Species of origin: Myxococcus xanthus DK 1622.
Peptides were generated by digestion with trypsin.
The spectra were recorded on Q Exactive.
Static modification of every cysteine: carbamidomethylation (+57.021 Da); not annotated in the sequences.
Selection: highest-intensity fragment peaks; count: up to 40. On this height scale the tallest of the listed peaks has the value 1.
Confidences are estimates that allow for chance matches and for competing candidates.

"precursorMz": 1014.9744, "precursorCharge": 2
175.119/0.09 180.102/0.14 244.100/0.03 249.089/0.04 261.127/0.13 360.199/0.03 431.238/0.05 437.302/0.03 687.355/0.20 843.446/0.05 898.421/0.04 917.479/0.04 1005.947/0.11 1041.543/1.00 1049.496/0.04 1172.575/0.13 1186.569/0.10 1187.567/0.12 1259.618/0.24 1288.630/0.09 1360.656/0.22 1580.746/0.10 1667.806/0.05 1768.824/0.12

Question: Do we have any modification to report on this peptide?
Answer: The answer is yes: oxidation on M2.

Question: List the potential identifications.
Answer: IM(ox)TSGYTSMPTGVGAQAANR
Conf.: firm, 99%

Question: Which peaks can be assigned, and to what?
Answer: y1 175.119 | internal M(ox)T 249.089 | b2 261.127 | y3 360.199 | y4 431.238 | y7 687.355 | y9 843.446 | y11 1041.543 | y12 1172.575 | y13 1259.618 | y14 1360.656 | y16 1580.746 | y18 1768.824

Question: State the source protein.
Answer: Conserved domain protein (MXAN_5024, Q1D2E4), residues 177 to 196.